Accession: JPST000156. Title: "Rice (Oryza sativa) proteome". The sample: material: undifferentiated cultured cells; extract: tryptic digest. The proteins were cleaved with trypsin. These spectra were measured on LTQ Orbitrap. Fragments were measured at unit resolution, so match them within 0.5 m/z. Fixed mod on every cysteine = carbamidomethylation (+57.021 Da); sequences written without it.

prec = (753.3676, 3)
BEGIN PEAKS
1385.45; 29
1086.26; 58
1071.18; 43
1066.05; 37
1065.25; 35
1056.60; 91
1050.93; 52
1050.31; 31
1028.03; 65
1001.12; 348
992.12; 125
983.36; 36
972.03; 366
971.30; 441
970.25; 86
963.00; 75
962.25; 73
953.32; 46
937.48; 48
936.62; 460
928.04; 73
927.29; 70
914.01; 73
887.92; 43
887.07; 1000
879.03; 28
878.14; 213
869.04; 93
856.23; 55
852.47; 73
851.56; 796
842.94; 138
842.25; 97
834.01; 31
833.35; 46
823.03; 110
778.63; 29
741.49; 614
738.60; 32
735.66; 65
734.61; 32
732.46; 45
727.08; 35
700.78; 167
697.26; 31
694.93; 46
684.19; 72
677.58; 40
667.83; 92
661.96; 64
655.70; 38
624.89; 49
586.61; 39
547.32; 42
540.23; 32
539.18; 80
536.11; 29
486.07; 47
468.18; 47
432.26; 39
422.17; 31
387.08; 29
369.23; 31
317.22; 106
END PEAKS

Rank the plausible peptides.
{"GTVEVAGTNKETTTQGHDDLGK": "99%"}

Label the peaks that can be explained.
y3 317.22
b4 387.08
y4 432.26
b5-H2O 468.18
b5 486.07
b6-H2O 539.18
b6-H2O 13C 540.23
y5 547.32
y11++ 586.61
y19+++ 667.83
y6 684.19
b8-H2O 697.26
y20+++ 700.78
y7 741.49
y15++ 823.03
y16-H2O++ 842.25
y16++ 851.56
b17++ 856.23
y8 869.04
y17-H2O++ or y17-NH3++ 878.14
y17++ 887.07
b18++ 914.01
y18++ 936.62
y9-NH3 953.32
y9 970.25
b19++ 971.30
y19-H2O++ 992.12
y19++ 1001.12
b20++ 1028.03
y20++ 1050.31
b21++ 1056.60

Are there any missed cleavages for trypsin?
It contains 1, located after K10.

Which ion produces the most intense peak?
The ion y17++ accounts for m/z 887.07: the last 17 residues (AGTNKETTTQGHDDLGK), charge 2+.

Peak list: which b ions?
b4, b5, b17, b18, b19, b20 and b21.